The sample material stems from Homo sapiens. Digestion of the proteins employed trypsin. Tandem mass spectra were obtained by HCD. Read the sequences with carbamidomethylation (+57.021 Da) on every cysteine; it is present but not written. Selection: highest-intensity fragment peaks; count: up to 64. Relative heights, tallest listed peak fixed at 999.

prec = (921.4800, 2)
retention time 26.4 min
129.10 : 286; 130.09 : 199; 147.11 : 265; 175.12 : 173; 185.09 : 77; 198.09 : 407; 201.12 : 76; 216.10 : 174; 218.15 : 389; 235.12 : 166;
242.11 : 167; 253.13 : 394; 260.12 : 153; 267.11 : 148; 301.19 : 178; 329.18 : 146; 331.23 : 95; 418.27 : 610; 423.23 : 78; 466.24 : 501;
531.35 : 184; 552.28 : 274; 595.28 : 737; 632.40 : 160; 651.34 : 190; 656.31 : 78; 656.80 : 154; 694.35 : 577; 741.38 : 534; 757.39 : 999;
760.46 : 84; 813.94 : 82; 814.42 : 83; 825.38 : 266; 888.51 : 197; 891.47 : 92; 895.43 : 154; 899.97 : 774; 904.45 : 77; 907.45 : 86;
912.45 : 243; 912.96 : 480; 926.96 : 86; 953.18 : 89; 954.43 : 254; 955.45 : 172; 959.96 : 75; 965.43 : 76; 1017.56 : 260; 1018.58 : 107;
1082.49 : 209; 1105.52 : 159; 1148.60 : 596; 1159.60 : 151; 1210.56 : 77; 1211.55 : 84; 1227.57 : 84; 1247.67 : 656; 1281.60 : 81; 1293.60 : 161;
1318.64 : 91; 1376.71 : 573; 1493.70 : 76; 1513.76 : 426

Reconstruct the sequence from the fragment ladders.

The precursor has m/z 921.4800 and charge 2+, which gives a neutral mass of 1840.945 Da.

y series | from C-terminus | start H2O + H+ (19.018):
y1 147.11: +128.09 = K
y2 218.15: +71.04 = A
y3 331.23: +113.08 = L/I
y4 418.27: +87.04 = S
y5 531.35: +113.08 = L/I
y6 632.40: +101.05 = T
y7 760.46: +128.06 = Q
y8 888.51: +128.05 = Q
y9 1017.56: +129.05 = E
y10 1148.60: +131.04 = M
y11 1247.67: +99.07 = V
y12 1376.71: +129.04 = E
y13 1513.76: +137.05 = H
Subtract the last y ion from the whole peptide (MH+): 328.19 = a stretch that the mass alone does not identify

b series | from N-terminus | start H+ (1.007):
b2 216.10: +215.09 = a gap that fits N + T, or Q + S (order open)
b3 329.18: +113.08 = L/I
b4 466.24: +137.06 = H
b5 595.28: +129.04 = E
b6 694.35: +99.07 = V
b7 825.38: +131.03 = M
b8 954.43: +129.05 = E
b9 1082.49: +128.06 = Q
b10 1210.56: +128.07 = Q

These singly charged ions give only part of the sequence: <215.09>LHEVMEQQTLSLAK. L is written for L/I.

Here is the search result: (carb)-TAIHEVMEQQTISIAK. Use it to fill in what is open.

- (carb)-TA: calculated 215.091, observed 215.09
The whole peptide comes to 1840.935 Da, against 1840.945 measured.

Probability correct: 0.99
Fragment matches:
- 129.10: y1-H2O
- 130.09: y1-NH3
- 147.11: y1
- 198.09: b2-H2O
- 201.12: y2-NH3
- 216.10: b2
- 218.15: y2
- 267.11: HE internal
- 301.19: a3
- 329.18: b3
- 331.23: y3
- 418.27: y4
- 466.24: b4
- 531.35: y5
- 595.28: b5
- 632.40: y6
- 656.31: b11++
- 694.35: b6
- 757.39: y13++
- 760.46: y7
- 813.94: y14++
- 825.38: b7
- 888.51: y8
- 912.96: p-NH3++
- 954.43: b8
- 1017.56: y9
- 1082.49: b9
- 1148.60: y10
- 1210.56: b10
- 1211.55: b10 isotope
- 1247.67: y11
- 1293.60: b11-H2O
- 1376.71: y12
- 1493.70: b13-H2O
- 1513.76: y13